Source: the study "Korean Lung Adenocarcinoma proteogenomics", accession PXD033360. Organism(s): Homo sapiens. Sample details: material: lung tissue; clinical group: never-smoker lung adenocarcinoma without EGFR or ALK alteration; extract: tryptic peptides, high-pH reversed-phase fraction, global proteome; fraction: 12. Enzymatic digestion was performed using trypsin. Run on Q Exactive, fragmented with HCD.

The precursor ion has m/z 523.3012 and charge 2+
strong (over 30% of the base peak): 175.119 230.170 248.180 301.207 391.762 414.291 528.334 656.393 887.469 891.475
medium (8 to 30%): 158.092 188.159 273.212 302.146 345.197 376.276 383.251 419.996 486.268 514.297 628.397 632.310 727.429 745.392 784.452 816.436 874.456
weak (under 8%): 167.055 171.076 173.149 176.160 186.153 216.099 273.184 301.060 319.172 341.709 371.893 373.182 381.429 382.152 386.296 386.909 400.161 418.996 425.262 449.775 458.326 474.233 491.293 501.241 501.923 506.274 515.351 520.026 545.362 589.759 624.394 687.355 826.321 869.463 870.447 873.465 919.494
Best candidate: [TMT6plex]-AINQAGSR
P(correct): 0.99
Could also be: none
Mods: a TMT 6/10/11-plex tag on the N-terminus | Chemical formula: C40[13C]4H77N14[15N]O14 | Calculated monoisotopic mass: 1044.5879 Da | Error: -0.0 ppm | Intensity explained: 49% | Bond coverage: 7 of 7 | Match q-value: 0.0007
Assignments:
- 175.119: y1
- 319.172: y3
- 632.310: y6
- 745.392: y7
- 301.207: b1
- 414.291: b2
- 528.334: b3
- 656.393: b4
- 727.429: b5
- 784.452: b6
- 158.092: y1-NH3
- 302.146: y3-NH3
- 373.182: y4-NH3
- 501.241: y5-NH3
- 273.212: a1
- 386.296: a2
- 628.397: a4
- 514.297: precursor-H2O²⁺
- 216.099: int(AGS)
- 230.170: intact tag